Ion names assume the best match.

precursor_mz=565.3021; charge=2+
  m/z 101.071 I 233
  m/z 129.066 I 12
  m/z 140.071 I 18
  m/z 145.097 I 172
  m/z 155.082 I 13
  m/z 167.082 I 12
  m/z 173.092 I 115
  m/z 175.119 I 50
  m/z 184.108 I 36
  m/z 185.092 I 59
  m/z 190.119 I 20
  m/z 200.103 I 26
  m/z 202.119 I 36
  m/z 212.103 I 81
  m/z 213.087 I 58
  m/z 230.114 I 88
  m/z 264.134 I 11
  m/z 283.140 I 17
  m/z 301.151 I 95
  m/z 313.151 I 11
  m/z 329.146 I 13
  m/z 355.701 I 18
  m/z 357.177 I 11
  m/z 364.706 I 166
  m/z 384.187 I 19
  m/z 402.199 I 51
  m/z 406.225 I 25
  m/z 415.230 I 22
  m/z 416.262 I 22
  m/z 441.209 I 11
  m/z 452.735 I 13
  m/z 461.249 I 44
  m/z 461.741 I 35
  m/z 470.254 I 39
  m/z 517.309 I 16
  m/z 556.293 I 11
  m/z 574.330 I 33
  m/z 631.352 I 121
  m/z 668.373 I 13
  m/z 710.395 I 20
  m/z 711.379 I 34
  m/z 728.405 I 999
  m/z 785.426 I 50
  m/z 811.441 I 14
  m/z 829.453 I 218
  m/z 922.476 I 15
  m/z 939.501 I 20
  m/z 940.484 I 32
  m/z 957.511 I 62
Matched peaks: 175.119 (y1) | 416.262 (y4) | 517.309 (y5) | 574.330 (y6) | 631.352 (y7) | 728.405 (y8) | 364.706 (y8^2) | 829.453 (y9) | 415.230 (y9^2) | 957.511 (y10) | 173.092 (b2) | 301.151 (b3) | 402.199 (b4) | 710.395 (y8-H2O) | 711.379 (y8-NH3) | 355.701 (y8-H2O^2) | 811.441 (y9-H2O) | 406.225 (y9-H2O^2) | 939.501 (y10-H2O) | 940.484 (y10-NH3) | 470.254 (y10-H2O^2) | 155.082 (b2-H2O) | 283.140 (b3-H2O) | 384.187 (b4-H2O) | 145.097 (a2) | 556.293 (precursor-H2O^2) | 129.066 (internal GA) | 200.103 (internal AQ) | 202.119 (internal QT-CO) | 212.103 (internal PGG) | 230.114 (internal QT) | 313.151 (internal TPGG) | 441.209 (internal PGGTGA) | 101.071 (imm Q)
Proposed sequence: TAQTPGGTGALR - almost certain, 99%
Modifications: none | Elemental formula: C46H80N16O17 | Calculated monoisotopic mass: 1128.5887 Da | Precursor mass error: +0.8 ppm | Matched intensity: 88% | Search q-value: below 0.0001

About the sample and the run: Digest: trypsin. The technique used to fragment the peptides was HCD.